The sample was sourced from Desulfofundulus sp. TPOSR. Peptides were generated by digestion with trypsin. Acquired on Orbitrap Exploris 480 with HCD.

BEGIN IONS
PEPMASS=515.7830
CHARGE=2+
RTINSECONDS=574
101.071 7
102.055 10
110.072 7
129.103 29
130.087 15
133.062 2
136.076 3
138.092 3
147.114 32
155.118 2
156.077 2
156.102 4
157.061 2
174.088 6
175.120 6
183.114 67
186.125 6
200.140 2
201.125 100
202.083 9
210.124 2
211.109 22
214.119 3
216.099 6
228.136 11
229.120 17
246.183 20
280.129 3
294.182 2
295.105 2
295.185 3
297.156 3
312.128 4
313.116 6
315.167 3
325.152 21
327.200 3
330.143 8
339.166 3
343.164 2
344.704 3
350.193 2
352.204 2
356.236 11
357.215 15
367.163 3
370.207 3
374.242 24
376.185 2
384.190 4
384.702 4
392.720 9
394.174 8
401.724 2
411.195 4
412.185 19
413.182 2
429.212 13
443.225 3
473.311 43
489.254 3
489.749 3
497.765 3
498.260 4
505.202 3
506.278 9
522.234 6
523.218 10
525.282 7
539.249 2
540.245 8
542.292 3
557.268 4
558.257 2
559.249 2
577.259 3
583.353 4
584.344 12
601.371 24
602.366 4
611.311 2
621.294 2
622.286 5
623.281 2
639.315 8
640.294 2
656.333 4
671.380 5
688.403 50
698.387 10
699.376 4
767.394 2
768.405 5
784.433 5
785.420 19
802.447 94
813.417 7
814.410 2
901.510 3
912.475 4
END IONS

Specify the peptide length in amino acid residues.
9 amino acid residues.

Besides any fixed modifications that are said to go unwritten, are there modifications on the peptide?
None to report.

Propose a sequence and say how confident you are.
EVNSQVQVK, 99%

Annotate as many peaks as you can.
imm. Q at 101.071 | a1 at 102.055 | y1-18 at 129.103 | y1-17 at 130.087 | y1 at 147.114 | int NS-28 at 174.088 | int VN-28 at 186.125 | int QV-28 at 200.140 | a2 at 201.125 | int NS at 202.083 | b2-18 at 211.109 | int VN at 214.119 | int SQ at 216.099 | int QV at 228.136 | b2 at 229.120 | y2 at 246.183 | a3 at 315.167 | b3-18 at 325.152 | int NSQ at 330.143 | b3 at 343.164 | y6^2 at 344.704 | y3-17 at 357.215 | y3 at 374.242 | y7-18^2 at 392.720 | y7^2 at 401.724 | b4-18 at 412.185 | int VNSQ at 429.212 | int SQVQ at 443.225 | y4 at 473.311 | b5-18 at 540.245 | b5 at 558.257 | y5-17 at 584.344 | y5 at 601.371 | b6-18 at 639.315 | b6-17 at 640.294 | y6-17 at 671.380 | y6 at 688.403 | y7-18 at 784.433 | y7-17 at 785.420 | y7 at 802.447 | y8 at 901.510

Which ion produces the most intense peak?
The peak at m/z 201.125 is the ion a2, which here means the first 2 residues (EV), charge 1+, minus CO.

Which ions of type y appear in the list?
y1, y2, y3, y4, y5, y6, y7 and y8.